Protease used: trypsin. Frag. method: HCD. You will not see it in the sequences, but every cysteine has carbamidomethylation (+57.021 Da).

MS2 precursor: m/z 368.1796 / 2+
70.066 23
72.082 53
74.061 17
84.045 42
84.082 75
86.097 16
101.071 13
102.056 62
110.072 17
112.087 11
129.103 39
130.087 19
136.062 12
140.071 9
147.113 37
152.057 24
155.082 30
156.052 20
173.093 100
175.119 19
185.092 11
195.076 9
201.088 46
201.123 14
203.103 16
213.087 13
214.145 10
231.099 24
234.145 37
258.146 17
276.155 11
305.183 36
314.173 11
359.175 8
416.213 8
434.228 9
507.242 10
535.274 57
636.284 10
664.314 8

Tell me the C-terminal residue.
K = lysine.

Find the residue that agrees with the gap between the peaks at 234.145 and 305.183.
Measured gap 71.038 versus residue mass 71.037: a match to alanine (A).

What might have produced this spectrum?
AETEASK (confidence 0.99)

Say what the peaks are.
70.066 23 none
72.082 53 none
74.061 17 immonium T
84.045 42 immonium E-H2O
84.082 75 immonium K-NH3
86.097 16 none
101.071 13 none
102.056 62 immonium E
110.072 17 none
112.087 11 none
129.103 39 y1-H2O
130.087 19 y1-NH3
136.062 12 none
140.071 9 none
147.113 37 y1
152.057 24 none
155.082 30 none
156.052 20 none
173.093 100 a2
175.119 19 none
185.092 11 none
195.076 9 none
201.088 46 b2
201.123 14 none
203.103 16 none
213.087 13 none
214.145 10 none
231.099 24 none
234.145 37 y2
258.146 17 none
276.155 11 none
305.183 36 y3
314.173 11 none
359.175 8 p-H2O^2
416.213 8 y4-H2O
434.228 9 y4
507.242 10 none
535.274 57 y5
636.284 10 none
664.314 8 y6

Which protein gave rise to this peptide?
Protein unc-45 homolog A (UNC45A, Q9H3U1), residues 77 to 83.

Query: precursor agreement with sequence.
Theoretical m/z = 368.1796, thus error = 0.0 ppm.

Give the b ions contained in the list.
b2.

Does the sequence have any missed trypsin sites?
No missed sites.